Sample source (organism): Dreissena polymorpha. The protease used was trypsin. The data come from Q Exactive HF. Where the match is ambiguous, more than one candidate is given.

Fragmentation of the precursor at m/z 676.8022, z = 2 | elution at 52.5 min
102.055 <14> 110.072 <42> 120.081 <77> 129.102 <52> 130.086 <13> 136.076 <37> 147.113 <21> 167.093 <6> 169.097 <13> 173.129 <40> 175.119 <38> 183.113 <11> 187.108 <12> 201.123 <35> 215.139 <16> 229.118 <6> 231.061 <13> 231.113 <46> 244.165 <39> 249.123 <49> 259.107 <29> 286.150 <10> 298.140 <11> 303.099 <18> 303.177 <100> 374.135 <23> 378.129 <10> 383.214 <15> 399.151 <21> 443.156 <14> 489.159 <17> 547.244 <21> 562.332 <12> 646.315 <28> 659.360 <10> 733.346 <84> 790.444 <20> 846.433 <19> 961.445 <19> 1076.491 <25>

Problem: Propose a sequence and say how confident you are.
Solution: EFDDLSVEDQR
P(correct): 0.99
Close rivals: n/a

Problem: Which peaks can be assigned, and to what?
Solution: 102.055 -> a1, 120.081 -> Imm-F, 169.097 -> internal SV-H2O, 173.129 -> internal LS-CO, 175.119 -> y1, 183.113 -> internal LS-H2O, 187.108 -> internal SV, 201.123 -> internal LS, 229.118 -> internal DL, 231.061 -> internal DD, 249.123 -> a2, 259.107 -> b2-H2O, 286.150 -> y2-NH3, 303.177 -> y2, 374.135 -> b3-H2O, 378.129 -> internal FDD, 489.159 -> b4-H2O, 547.244 -> y4, 646.315 -> y5, 733.346 -> y6, 846.433 -> y7, 1076.491 -> y9

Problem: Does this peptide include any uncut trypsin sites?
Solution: Missed cleavages: none.

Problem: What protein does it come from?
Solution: P-type Ca(2+) transporter (DPMN_011761, A0A9D4N6R8), residues 561 to 571.